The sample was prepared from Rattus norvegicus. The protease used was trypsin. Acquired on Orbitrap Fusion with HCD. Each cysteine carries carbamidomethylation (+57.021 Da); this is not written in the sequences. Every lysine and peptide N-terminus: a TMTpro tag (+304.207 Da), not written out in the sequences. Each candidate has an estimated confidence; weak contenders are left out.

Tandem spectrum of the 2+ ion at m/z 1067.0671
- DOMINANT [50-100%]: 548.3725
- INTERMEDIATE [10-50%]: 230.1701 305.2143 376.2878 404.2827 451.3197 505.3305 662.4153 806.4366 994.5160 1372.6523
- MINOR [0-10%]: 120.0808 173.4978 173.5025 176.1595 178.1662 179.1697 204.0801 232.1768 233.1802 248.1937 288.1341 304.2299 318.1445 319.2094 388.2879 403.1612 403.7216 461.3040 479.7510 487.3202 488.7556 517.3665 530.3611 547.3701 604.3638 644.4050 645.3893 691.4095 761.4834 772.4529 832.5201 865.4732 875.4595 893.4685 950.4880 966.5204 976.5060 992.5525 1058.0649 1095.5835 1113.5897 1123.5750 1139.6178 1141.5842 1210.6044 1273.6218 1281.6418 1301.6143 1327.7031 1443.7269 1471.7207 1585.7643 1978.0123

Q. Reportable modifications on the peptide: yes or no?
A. No.

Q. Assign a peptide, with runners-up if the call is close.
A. VTWDSTFCAVNPK
Confidence: near certain
Could also be: none

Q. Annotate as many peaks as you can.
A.
y1+ 451.3197
y2+ 548.3725
y3+ 662.4153
y4+ 761.4834
y5+ 832.5201
y6+ 992.5525
y7+ 1139.6178
y9+ 1327.7031
b1+ 404.2827
b2+ 505.3305
b3+ 691.4095
b4+ 806.4366
b5+ 893.4685
b6+ 994.5160
b7+ 1141.5842
b8+ 1301.6143
b9+ 1372.6523
b10+ 1471.7207
b11+ 1585.7643
y2-H2O+ 530.3611
y3-H2O+ 644.4050
y3-NH3+ 645.3893
b2-H2O+ 487.3202
b5-H2O+ 875.4595
b6-H2O+ 976.5060
b7-H2O+ 1123.5750
a1+ 376.2878
a5+ 865.4732
a6+ 966.5204
a7+ 1113.5897
a8+ 1273.6218
a10+ 1443.7269
prec-H2O++ 1058.0649
TW internal 288.1341
TWD internal 403.1612
immonium F 120.0808
whole tag 305.2143

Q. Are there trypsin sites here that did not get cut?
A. Count: 0.

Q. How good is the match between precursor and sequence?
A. The error is -1.2 ppm, given a calculated m/z of 1067.0684.

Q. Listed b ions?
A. b1, b2, b3, b4, b5, b6, b7, b8, b9, b10 and b11.

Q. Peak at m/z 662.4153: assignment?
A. m/z 662.4153 is due to y3+, that is, the last 3 residues (NPK), charge 1+.